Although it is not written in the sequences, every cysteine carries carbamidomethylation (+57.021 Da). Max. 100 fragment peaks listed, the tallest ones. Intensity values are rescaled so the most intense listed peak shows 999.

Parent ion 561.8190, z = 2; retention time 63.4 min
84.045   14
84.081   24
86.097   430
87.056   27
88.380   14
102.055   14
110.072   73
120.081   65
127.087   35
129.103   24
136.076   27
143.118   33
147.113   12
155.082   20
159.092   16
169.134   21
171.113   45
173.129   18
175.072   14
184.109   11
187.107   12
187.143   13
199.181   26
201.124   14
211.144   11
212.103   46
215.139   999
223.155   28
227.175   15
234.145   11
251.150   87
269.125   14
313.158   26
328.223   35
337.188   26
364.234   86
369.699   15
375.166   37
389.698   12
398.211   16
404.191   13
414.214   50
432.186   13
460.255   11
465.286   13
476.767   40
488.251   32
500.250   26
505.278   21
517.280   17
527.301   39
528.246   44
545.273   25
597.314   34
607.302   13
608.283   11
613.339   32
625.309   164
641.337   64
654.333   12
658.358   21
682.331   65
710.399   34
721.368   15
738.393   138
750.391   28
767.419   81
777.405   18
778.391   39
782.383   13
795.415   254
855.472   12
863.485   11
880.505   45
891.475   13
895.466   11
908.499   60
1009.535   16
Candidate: LGPNYLHIPV (0.99)
Chemical formula: C54H83N13O13 | Precursor error: +0.1 ppm | Intensity explained: 80% | Protein: Catalase (CAT, P04040) | Measured neutral mass: 1121.623 Da | Order taken from the database: N4-Y5, P9-V10
Identified fragments: 215.139 y2, 86.097 immonium L/I, 795.415 b7, 625.309 int. PNYLH, 738.393 int. PNYLHI, 251.150 int. LH, 364.234 int. LHI, 767.419 a7, 110.072 immonium H, 908.499 b8, 414.214 int. YLH, 212.103 int. PN, 171.113 b2, 880.505 a8, 528.246 b5-NH3, 476.767 y8++, 778.391 b7-NH3, 527.301 int. YLHI, 375.166 int. PNY, 328.223 y3, 127.087 int. GP-CO, 143.118 a2, 488.251 int. PNYL, 223.155 int. LH-CO, 136.076 immonium Y, 87.056 immonium N, 545.273 b5, 658.358 b6, 505.278 y9++, 155.082 int. GP, 777.405 b7-H2O, 517.280 a5, 398.211 b7++, 269.125 int. GPN, 432.186 int. GPNY, 465.286 y4, 891.475 b8-NH3, 855.472 y7, 389.698 b7-NH3++, 184.109 int. PN-CO, 211.144 int. IP

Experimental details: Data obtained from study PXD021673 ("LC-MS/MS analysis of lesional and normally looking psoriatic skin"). Sampled organism(s): Homo sapiens. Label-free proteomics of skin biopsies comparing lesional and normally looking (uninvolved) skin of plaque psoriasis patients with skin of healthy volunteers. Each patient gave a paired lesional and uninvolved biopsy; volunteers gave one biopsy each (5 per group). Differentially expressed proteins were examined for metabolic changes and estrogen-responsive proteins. Sample conditions: material: healthy skin; clinical group: healthy volunteer. Protease used: trypsin. Mass spectrometer: Q Exactive. Fragmentation method: HCD.